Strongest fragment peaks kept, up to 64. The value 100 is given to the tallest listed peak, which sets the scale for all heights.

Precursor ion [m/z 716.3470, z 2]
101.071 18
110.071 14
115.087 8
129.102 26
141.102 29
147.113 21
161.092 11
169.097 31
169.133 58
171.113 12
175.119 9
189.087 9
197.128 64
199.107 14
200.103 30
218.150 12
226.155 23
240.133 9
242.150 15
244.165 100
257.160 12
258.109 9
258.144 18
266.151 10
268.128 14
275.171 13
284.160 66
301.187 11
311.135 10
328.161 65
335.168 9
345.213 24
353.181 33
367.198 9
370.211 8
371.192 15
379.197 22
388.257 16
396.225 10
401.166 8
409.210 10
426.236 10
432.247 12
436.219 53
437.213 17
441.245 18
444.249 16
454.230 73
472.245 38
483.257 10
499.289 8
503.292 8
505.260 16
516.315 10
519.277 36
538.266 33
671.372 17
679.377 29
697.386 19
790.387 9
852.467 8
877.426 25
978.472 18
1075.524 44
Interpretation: TSPAPTSDAVSAEAK (probable)
Chemical formula: C59H98N16O25; Bonds covered: 8 of 14; Taxon: Neurospora crassa; Order not shown by the fragments: T1-S2, P3-A4, D8-V10, S11-E13
Labelled peaks: 147.113 is y1 | 218.150 is y2 | 505.260 is y5 | 790.387 is y8 | 877.426 is y9 | 978.472 is y10 | 1075.524 is y11 | 538.266 is y11^2+ | 189.087 is b2 | 454.230 is b5 | 129.102 is y1-H2O | 268.128 is b3-H2O | 436.219 is b5-H2O | 161.092 is a2 | 258.144 is a3 | 426.236 is a5 | 266.151 is int PAP | 353.181 is int SPAP | 367.198 is int PAPT | 401.166 is int PTSD

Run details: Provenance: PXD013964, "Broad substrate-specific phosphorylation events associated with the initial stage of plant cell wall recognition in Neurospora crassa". The material is from Neurospora crassa. The sample: strain: FGSC 2489; genotype: wild type; medium: Vogel's salts, pre-grown on 2% sucrose; treatment: glucomannodextrins; dose: 2 mM; time: 2 minute. Protease: trypsin. These spectra were measured on Q Exactive.